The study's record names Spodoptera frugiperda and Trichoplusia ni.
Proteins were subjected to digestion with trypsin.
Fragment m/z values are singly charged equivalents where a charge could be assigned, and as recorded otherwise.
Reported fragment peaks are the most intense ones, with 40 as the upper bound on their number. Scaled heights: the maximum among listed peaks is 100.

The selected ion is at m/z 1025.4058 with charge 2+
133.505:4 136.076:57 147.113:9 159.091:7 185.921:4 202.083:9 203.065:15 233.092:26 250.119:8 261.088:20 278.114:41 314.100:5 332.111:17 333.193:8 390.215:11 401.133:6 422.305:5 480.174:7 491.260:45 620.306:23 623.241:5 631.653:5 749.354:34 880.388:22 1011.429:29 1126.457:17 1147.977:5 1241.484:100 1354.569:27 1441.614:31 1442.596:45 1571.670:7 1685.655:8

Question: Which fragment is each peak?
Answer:
ion	m/z
y1+ +K	147.113
y2+ +W	333.193
y3+ +G	390.215
y4+ +T	491.260
y5+ +E	620.306
y6+ +E	749.354
y7+ +M	880.388
y8+ +M	1011.429
y9+ +D	1126.457
y10+ +D	1241.484
y11+ +I	1354.569
b2+ +YN	278.114
b4+ +SD	480.174
b2-NH3+	261.088
a2+	250.119
internal NS	202.083
internal SD	203.065
internal SDE-H2O	314.100
internal SDE	332.111
imm(Y)	136.076
imm(W)	159.091

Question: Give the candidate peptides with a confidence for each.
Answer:
  YNSDESIDDMMEETGWK: 0.99